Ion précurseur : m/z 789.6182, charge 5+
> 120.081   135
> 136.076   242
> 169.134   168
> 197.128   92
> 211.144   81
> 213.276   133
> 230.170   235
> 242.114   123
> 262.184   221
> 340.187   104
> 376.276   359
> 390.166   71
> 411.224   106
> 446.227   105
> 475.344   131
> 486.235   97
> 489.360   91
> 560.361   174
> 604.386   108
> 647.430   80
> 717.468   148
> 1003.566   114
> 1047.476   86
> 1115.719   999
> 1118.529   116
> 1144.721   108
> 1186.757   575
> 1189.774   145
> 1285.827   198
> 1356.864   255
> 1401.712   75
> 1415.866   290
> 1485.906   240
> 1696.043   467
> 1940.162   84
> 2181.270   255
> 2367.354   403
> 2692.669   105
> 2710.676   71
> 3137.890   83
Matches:
  EEGPYEVEVTYDGVPVPGSPFPLEAVAPTK[TMT6plex]PSK[TMT6plex], probability 90%
Calculated monoisotopic mass: 3943.0548 Da
Intensity explained: 66%
Backbone bonds with an ion: 10 of 32
Protein match: Filamin-A (FLNA, P21333)
Location: 1037-1069
Measured neutral mass: 3943.055 Da
Residues whose order the peaks leave open: E1-V16, P17-S19, P20-F21, P22-L23, P28-K30, P31-S32
Fragment assignments:
120.081,imm. F
136.076,imm. Y
169.134,int. VP-CO
197.128,int. VP
211.144,int. PL
230.170,tag ion
242.114,int. PGS
340.187,int. PLE
376.276,y1
390.166,int. PYE
411.224,int. PLEA
486.235,int. PGSPF
560.361,y3
1115.719,y6
1186.757,y7
1285.827,y8
1356.864,y9
1485.906,y10
1696.043,y12
1940.162,y14
2181.270,y17

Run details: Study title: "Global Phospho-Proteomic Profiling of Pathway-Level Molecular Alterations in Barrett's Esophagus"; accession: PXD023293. This one is from Homo sapiens. The digest was prepared with trypsin. The instrument in this experiment was Q Exactive HF-X. Multiply charged fragments may be listed at their singly charged m/z, since the data were charge-deconvoluted.